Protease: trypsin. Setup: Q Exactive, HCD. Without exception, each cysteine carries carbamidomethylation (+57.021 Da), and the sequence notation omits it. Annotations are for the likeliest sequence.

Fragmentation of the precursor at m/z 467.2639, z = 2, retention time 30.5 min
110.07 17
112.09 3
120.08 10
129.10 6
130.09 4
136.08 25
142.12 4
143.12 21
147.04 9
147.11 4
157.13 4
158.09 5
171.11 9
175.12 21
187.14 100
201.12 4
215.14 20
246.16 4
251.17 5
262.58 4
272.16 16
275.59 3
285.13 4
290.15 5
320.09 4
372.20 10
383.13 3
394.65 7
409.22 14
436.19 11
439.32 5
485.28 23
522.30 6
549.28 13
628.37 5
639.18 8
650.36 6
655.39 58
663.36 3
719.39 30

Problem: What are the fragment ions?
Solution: 175.12 y1, 436.19 y4, 549.28 y5, 719.39 y7, 215.14 b2, 272.16 b3, 158.09 y1-NH3, 372.20 y4-CH4SO, 485.28 y5-CH4SO, 655.39 y7-CH4SO, 187.14 a2, 143.12 int(IG-CO), 171.11 int(IG), 112.09 R-NH3 immonium

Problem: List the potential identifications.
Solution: TIGILGM[+15.9949]GR
Probability: 99%

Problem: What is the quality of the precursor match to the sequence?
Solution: m/z calculated: 467.2629. Resulting error: +2.0 ppm.

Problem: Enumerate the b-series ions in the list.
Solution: b2 and b3.

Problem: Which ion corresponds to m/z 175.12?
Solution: Peak at m/z 175.12, assigned y1: the last residue (R), charge 1+.

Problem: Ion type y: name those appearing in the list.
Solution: y1, y4, y5 and y7.